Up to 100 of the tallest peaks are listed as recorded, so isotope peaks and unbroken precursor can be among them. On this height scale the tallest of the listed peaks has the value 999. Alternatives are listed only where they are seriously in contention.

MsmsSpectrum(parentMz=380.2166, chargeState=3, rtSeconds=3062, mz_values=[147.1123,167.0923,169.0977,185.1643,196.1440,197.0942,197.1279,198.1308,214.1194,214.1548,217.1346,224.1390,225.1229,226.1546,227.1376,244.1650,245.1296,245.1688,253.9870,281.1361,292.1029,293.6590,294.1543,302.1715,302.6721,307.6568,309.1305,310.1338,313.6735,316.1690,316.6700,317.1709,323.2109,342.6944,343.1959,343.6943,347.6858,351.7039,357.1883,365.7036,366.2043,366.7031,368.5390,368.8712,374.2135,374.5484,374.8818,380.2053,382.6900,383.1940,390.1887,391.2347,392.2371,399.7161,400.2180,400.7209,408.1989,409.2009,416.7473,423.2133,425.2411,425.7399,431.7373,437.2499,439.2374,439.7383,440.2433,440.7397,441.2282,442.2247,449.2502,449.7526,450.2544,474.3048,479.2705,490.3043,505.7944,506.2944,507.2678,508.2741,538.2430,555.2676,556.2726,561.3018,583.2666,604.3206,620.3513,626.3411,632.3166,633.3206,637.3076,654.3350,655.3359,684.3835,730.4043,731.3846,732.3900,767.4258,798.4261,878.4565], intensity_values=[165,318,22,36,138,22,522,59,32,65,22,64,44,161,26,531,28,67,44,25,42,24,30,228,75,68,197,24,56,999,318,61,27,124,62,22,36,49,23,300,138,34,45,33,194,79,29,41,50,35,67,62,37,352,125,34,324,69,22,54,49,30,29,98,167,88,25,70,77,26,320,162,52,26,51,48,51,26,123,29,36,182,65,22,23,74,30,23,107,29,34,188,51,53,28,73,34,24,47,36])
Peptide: QLVNH(cam)VFPK (confidence 90%)
Mods: carbamidomethylation on H5
Chemical formula: C53H83N15O13
Matched intensity: 69%
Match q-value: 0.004
Neutral mass: 1137.628 Da
Assigned peaks:
- b5-H2O++, 316.1690
- y2+, 244.1650
- y6++, 399.7161
- int(VNH(cam)), 408.1989
- y7++, 449.2502
- b5-H2O++ isotope, 316.6700
- b6-H2O++, 365.7036
- int(NH(cam)), 309.1305
- p-H2O+++, 374.2135
- int(NH(cam)VF), 555.2676
- b7-H2O++, 439.2374
- y1+, 147.1123
- y7++ isotope, 449.7526
- y2-H2O+, 226.1546
- b6-H2O++ isotope, 366.2043
- y6++ isotope, 400.2180
- y5++, 342.6944
- int(VNH(cam)V), 507.2678
- b5-NH3+, 632.3166
- b4-H2O+, 437.2499
- b7-H2O++ isotope, 439.7383
- p-H2O+++ isotope, 374.5484
- b6-NH3+, 731.3846
- int(VNH(cam)) isotope, 409.2009
- y2+ isotope, 245.1688
- a2+, 214.1548
- int(NH(cam)VF) isotope, 556.2726
- b2-H2O+, 224.1390
- y3+, 391.2347
- y5++ isotope, 343.1959
- b5-H2O++ 2nd isotope, 317.1709
- y5+, 684.3835
- y7++ 2nd isotope, 450.2544
- y8++, 505.7944
- y4+, 490.3043
- y6+, 798.4261
- b2-NH3+, 225.1229
- b7-NH3+, 878.4565
- b6-H2O++ 2nd isotope, 366.7031
- y6++ 2nd isotope, 400.7209
- b6-NH3+ isotope, 732.3900
- int(VN), 214.1194
- int(H(cam)V), 294.1543
- b5-NH3+ isotope, 633.3206
- int(VNH(cam)V) isotope, 508.2741
- p-H2O+++ 2nd isotope, 374.8818
- int(FP), 245.1296
- b6-H2O+, 730.4043
- b3-H2O+, 323.2109
- y8++ isotope, 506.2944
- y2-NH3+, 227.1376
- int(NH(cam)-CO), 281.1361
- b7-H2O++ 2nd isotope, 440.2433
- int(NH(cam)) isotope, 310.1338
- y5++ 2nd isotope, 343.6943
- int(FP-CO), 217.1346

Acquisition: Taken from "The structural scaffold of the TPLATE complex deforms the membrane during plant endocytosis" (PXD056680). Derived from Arabidopsis thaliana. The proteins underwent trypsin digestion.